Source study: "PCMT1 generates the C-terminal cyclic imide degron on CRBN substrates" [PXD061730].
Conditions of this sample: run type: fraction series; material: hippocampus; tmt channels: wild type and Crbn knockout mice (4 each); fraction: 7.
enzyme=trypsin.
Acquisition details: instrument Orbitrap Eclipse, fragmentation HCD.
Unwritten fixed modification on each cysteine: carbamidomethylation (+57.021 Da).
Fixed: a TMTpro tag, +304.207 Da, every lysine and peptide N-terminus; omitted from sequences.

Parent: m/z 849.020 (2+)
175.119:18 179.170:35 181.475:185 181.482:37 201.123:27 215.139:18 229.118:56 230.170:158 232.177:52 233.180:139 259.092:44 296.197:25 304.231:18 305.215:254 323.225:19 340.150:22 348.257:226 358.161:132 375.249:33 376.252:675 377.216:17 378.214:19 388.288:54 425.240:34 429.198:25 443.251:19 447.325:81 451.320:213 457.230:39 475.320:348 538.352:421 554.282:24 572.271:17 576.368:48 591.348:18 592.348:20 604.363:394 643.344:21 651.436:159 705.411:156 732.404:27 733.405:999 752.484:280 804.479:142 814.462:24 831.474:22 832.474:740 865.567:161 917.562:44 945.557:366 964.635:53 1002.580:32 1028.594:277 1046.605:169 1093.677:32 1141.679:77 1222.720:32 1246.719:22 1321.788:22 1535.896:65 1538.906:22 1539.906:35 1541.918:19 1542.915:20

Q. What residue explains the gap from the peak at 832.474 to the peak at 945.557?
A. Between the peaks lies a gap of 113.083, matching leucine or isoleucine (L/I), for which the residue mass is 113.084.

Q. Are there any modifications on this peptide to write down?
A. No, none to report.

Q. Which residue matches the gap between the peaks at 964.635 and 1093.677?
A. Observed 129.042, residue mass 129.043, matched to glutamate (E).

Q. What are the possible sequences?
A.
1) AVEEVITISK (prob. 99%)

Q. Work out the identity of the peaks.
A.
  733.405 b4
  832.474 b5
  376.252 b1
  538.352 y2
  604.363 b3
  945.557 b6
  475.320 b2
  752.484 y4
  1028.594 b7-H2O
  305.215 cleaved tag
  348.257 a1
  451.320 y1
  1046.605 b7
  865.567 y5
  651.436 y3
  705.411 a4
  804.479 a5
  358.161 internal VEE
  447.325 a2
  1141.679 b8-H2O
  229.118 internal VE
  964.635 y6
  576.368 a3
  917.562 a6
  259.092 internal EE
  457.230 internal VEEV
  1093.677 y7
  1222.720 y8
  201.123 internal IS
  814.462 b5-H2O
  1246.719 b9
  340.150 internal VEE-H2O
  1321.788 y9
  443.251 internal EVIT
  215.139 internal IT